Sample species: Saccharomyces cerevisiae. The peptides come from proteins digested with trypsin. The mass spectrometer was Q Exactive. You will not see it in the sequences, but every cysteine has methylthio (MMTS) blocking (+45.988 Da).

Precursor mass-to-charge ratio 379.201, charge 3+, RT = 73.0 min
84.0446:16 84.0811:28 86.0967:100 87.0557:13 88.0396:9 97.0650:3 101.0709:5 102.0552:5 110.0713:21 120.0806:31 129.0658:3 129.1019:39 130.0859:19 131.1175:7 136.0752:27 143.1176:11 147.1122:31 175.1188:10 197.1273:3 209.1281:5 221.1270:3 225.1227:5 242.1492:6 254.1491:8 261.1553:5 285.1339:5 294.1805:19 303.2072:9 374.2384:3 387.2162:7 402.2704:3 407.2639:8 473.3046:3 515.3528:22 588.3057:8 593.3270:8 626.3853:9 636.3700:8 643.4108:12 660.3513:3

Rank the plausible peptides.
NTFHTQIFK
Probability: 99%

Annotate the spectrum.
84.0446 immonium Q-NH3 | 84.0811 immonium K-NH3 | 86.0967 immonium L/I | 87.0557 a_1 | 101.0709 immonium Q | 110.0713 immonium H | 120.0806 immonium F | 129.1019 y_1-H2O | 130.0859 y_1-NH3 | 147.1122 y_1 | 242.1492 internal-QI | 285.1339 internal-FH | 294.1805 y_2 | 387.2162 y_6++ | 407.2639 y_3 | 636.3700 y_5

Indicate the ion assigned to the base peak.
The m/z 86.0967 peak is immonium L/I, meaning the immonium ion of leucine or isoleucine.

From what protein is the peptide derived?
NAD-specific glutamate dehydrogenase (GDH2, P33327), residues 841 to 849.

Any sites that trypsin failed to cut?
Missed cleavages: none.